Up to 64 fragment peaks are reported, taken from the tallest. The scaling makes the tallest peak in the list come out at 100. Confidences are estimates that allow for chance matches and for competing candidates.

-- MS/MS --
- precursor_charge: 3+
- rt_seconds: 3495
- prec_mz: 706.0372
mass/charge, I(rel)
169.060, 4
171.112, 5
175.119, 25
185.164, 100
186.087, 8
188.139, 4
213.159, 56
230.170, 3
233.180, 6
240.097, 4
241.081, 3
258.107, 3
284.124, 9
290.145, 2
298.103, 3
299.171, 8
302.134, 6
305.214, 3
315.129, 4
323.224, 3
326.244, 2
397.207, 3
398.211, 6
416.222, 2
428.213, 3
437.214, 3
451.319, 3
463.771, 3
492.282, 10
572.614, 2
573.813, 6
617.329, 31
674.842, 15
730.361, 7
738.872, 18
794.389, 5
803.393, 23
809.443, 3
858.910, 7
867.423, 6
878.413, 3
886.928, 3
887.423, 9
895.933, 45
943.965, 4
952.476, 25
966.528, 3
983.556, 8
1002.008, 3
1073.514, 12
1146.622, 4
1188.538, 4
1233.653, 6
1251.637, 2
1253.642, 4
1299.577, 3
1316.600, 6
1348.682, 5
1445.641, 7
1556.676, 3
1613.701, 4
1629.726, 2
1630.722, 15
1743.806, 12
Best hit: IVLGQEQDSYGGK[TMTpro]FDR
Chance of being right: 99%
Elemental formula: C87[13C]7H147N23[15N]2O30
Error: -1.1 ppm
Intensity explained: 77%
Cleavages seen: 14 of 15
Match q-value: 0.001
Protein's organism: Homo sapiens
Neutral mass: 2115.090 Da
Peak annotations:
- 185.164: a2
- 213.159: b2
- 895.933: y13^2
- 617.329: y8^2
- 952.476: y14^2
- 175.119: y1
- 803.393: y11^2
- 738.872: y10^2
- 674.842: y9^2
- 492.282: y6^2
- 887.423: y13-NH3^2
- 299.171: internal LGQ
- 186.087: internal GQ
- 983.556: y6
- 730.361: y10-NH3^2
- 858.910: y12-NH3^2
- 867.423: y12^2
- 1233.653: y8
- 573.813: y7^2
- 1348.682: y9
- 794.389: y11-H2O^2
- 171.112: internal LG
- 1146.622: y7
- 315.129: internal GQE
- 240.097: internal QE-H2O
- 943.965: y14-NH3^2
- 305.214: tag ion
- 258.107: internal QE
- 1002.008: y15^2
- 463.771: y5^2
- 437.214: y3
- 886.928: y13-H2O^2
- 966.528: y6-NH3
- 428.213: internal LGQE
- 326.244: b3
- 290.145: y2

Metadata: The specimen is from Homo sapiens. Proteolysis: trypsin. Note that the data were acquired on Orbitrap Exploris 480 with HCD fragmentation.